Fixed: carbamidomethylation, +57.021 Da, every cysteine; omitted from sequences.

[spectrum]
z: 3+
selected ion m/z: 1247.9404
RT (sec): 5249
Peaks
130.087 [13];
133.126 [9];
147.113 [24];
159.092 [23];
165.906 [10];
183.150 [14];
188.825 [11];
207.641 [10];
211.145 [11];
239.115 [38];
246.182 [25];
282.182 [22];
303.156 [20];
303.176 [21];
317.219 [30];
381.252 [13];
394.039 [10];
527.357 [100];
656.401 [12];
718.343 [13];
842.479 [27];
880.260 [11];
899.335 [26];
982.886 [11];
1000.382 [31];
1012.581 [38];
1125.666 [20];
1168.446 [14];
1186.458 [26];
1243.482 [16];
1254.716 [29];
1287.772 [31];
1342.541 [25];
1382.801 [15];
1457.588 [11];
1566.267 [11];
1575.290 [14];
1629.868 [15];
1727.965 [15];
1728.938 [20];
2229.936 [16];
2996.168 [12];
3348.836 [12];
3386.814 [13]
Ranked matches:
1) HTQENCETWGVNGETGTLVDMKELGIWEPLAVK: 99%
Modifications: only the fixed ones; Chemical formula: C163H253N43O54S2; Calculated monoisotopic mass: 3740.7814 Da; Share of listed intensity explained: 68%; Cleavages seen: 17 of 32; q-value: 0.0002; Source protein: T-complex protein 1 subunit gamma (CCT3, P49368); Location: 470-502; Species: Homo sapiens; Order not shown by the fragments: H1-T2, Q3-E7, N12-L18, V19-M21, G25-I26, P29-L30
Assignments:
130.087  y_1-NH3
147.113  y_1
159.092  W immonium
183.150  int(PL-CO)
211.145  int(PL)
239.115  b_2
246.182  y_2
282.182  int(PLA)
317.219  y_3
381.252  int(PLAV)
527.357  y_5
656.401  y_6
842.479  y_7
899.335  b_7
1000.382  b_8
1012.581  y_9
1125.666  y_10
1168.446  b_9-H2O
1186.458  b_9
1243.482  b_10
1254.716  y_11
1342.541  b_11
1382.801  y_12
1727.965  y_15

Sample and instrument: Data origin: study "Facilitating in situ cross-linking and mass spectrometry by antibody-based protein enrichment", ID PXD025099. Organism of origin: Homo sapiens. Recorded for this sample: material: cells; treatment: in situ cross-linking with DSS; extract: anti-CCT antibody immunoprecipitation. Protease: trypsin. The mass spectrometer used was Q Exactive HF, with HCD as the fragmentation method.